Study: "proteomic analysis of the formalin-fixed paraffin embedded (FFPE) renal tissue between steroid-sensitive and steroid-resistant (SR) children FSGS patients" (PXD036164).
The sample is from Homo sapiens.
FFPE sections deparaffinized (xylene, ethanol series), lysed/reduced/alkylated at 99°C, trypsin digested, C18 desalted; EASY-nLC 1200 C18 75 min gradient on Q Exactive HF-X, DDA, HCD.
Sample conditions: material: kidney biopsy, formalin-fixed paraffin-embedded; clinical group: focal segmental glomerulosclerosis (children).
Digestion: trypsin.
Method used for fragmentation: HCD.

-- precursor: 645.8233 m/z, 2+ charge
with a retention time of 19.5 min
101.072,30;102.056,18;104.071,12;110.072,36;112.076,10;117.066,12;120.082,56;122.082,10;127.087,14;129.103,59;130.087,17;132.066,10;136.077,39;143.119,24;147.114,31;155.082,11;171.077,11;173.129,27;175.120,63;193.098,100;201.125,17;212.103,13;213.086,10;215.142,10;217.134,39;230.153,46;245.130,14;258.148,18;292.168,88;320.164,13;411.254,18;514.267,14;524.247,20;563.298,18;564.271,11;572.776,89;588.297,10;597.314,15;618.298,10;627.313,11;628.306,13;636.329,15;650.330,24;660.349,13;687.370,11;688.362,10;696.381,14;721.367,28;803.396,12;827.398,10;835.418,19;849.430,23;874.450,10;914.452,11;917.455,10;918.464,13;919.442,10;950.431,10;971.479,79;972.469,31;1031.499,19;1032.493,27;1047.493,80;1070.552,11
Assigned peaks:
m/z 175.120: y1 +R
m/z 411.254: y3 +VH
m/z 597.314: y5 +AD
m/z 696.381: y6 +V
m/z 914.452: y8 +SM
m/z 971.479: y9 +G
m/z 1070.552: y10 +V
m/z 320.164: b2 +[Carbamidomethyl]-YV
m/z 193.098: a1
m/z 292.168: a2
m/z 110.072: Imm-H
m/z 136.077: Imm-Y
Peptide: [Carbamidomethyl]-YVGSMVADVHR
How sure: 75%
Neutral mass: 1289.632 Da